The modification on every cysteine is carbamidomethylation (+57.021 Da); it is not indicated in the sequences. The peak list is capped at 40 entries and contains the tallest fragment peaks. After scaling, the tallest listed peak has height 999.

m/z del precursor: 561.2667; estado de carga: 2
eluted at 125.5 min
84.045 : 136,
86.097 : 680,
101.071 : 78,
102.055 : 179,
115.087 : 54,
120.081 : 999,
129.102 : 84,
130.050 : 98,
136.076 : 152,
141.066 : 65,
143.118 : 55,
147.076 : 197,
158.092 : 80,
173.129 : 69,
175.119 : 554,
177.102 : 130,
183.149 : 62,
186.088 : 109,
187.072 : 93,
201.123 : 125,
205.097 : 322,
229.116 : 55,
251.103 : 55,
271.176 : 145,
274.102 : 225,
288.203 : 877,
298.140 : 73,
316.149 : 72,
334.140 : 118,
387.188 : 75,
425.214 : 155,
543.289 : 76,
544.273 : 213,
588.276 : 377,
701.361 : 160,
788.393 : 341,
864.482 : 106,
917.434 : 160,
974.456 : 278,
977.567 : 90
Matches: {"FGESLYSYR": "99%"}
Monoisotopic mass: 1120.5189 Da
Bonds covered: 7 of 8
Cleavage: one end was not made by the enzyme
Marked peaks:
ion	m/z
imm(F)	120.081
imm(L/I)	86.097
y1+	175.119
y4+	588.276
y6+	788.393
b2+	205.097
y8+	974.456
internal GES	274.102
imm(E)	102.055
y5+	701.361
y7+	917.434
y3+	425.214
imm(Y)	136.076
imm(E-H2O)	84.045
a2+	177.102
internal SL	201.123
b3+	334.140
internal GE	187.072
y1-NH3+	158.092
internal GESL	387.188
internal SL-CO	173.129
internal YS	251.103

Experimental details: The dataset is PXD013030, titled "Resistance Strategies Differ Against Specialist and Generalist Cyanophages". Sample details: organism: Synechococcus; treatment: cyanophage infection. enzyme=trypsin. Instrument: Q Exactive, HCD.